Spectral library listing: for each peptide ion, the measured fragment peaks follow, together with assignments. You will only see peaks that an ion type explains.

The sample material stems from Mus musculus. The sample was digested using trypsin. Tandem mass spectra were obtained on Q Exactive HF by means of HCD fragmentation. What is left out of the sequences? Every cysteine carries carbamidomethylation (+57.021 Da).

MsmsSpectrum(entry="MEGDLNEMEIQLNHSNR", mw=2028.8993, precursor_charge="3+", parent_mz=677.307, ms2={175.118: (17, "y1"), 226.081: (8, "int. NE-H2O"), 228.134: (10, "int. LN"), 233.095: (100, "a2"), 243.078: (8, "b2-H2O"), 244.092: (19, "int. NE"), 261.090: (65, "b2"), 284.087: (12, "int. EGD-H2O"), 289.161: (14, "y2"), 302.098: (16, "int. EGD"), 318.112: (16, "b3"), 357.176: (8, "int. LNE"), 376.193: (40, "y3"), 433.138: (17, "b4"), 491.264: (8, "y8++"), 504.177: (11, "int. NEME"), 513.254: (38, "y4"), 621.305: (18, "y10++"), 627.296: (51, "y5"), 685.824: (11, "y11++"), 734.341: (8, "y12-NH3++"), 740.377: (58, "y6"), 742.848: (17, "y12++"), 799.390: (10, "y13++"), 799.888: (11, "y13++ 13C"), 851.412: (17, "y7-NH3"), 868.436: (87, "y7"), 876.903: (11, "y15-NH3++"), 885.414: (26, "y15++"), 981.518: (57, "y8"), 1093.539: (12, "y9-NH3"), 1110.559: (58, "y9"), 1241.603: (50, "y10"), 1370.637: (19, "y11"), 1484.677: (8, "y12")})
Confidence: 0.99

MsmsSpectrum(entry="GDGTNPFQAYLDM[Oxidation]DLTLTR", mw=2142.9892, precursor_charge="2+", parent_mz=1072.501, ms2={175.119: (22, "y1"), 200.102: (11, "int. QA"), 215.139: (14, "int. LT"), 217.133: (24, "int. PF-CO"), 245.128: (19, "int. PF"), 276.166: (19, "y2"), 373.186: (47, "int. PFQ"), 389.247: (12, "y3"), 427.152: (16, "b5-H2O"), 444.222: (13, "int. PFQA"), 490.295: (24, "y4"), 603.380: (27, "y5"), 720.372: (17, "int. PFQAYL"), 800.327: (15, "b8-NH3"), 801.441: (14, "y7-CH4SO"), 850.418: (18, "y14++"), 865.443: (25, "y7"), 916.471: (25, "y8-CH4SO"), 980.469: (43, "y8"), 1029.547: (26, "y9-CH4SO"), 1093.552: (58, "y9"), 1146.527: (12, "b11-H2O"), 1192.620: (49, "y10-CH4SO"), 1256.615: (75, "y10"), 1310.615: (12, "y11-NH3"), 1327.659: (100, "y11"), 1391.718: (17, "y12-CH4SO"), 1455.700: (28, "y12"), 1602.776: (14, "y13"), 1699.834: (52, "y14")})
Confidence: 0.99